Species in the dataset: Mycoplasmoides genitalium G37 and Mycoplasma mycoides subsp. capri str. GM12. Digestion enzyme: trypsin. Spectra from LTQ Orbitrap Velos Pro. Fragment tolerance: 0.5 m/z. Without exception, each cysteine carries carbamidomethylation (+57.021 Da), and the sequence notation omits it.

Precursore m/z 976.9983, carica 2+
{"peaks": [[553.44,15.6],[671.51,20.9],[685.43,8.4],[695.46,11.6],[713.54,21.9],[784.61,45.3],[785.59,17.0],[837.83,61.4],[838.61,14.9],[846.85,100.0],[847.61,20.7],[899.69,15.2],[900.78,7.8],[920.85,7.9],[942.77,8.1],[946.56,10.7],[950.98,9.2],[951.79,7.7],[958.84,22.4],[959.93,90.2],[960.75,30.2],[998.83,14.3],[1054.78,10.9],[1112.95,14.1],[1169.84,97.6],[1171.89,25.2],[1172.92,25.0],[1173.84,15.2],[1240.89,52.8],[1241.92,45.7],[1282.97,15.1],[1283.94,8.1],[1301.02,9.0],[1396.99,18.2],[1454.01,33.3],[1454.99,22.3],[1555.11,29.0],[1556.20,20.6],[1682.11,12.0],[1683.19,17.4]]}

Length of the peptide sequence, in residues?
Residues: 19.

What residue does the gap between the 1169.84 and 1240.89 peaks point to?
Gap 71.05: alanine (A), residue mass 71.04.

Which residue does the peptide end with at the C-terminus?
R, that is, arginine.

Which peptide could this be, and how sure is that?
NFHTGGVAGNVDITQGLPR 0.99

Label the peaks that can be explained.
671.51 -> y6; 899.69 -> y8; 998.83 -> y9; 1112.95 -> y10; 1169.84 -> y11; 1240.89 -> y12; 1396.99 -> y14; 1454.01 -> y15; 1555.11 -> y16; 846.85 -> y17++; 713.54 -> b7; 1054.78 -> b11; 1282.97 -> b13; 1682.11 -> b17; 553.44 -> y5-NH3; 837.83 -> y17-H2O++; 695.46 -> b7-H2O; 784.61 -> b8 or y7; 900.78 -> y8 M+1; 1241.92 -> y12 M+1; 1283.94 -> b13 M+1; 1454.99 -> y15 M+1; 1556.20 -> y16 M+1

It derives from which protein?
DNA-directed RNA polymerase subunit beta' (rpoC, Q6MRX5, Mycoplasma mycoides), residues 996 to 1014.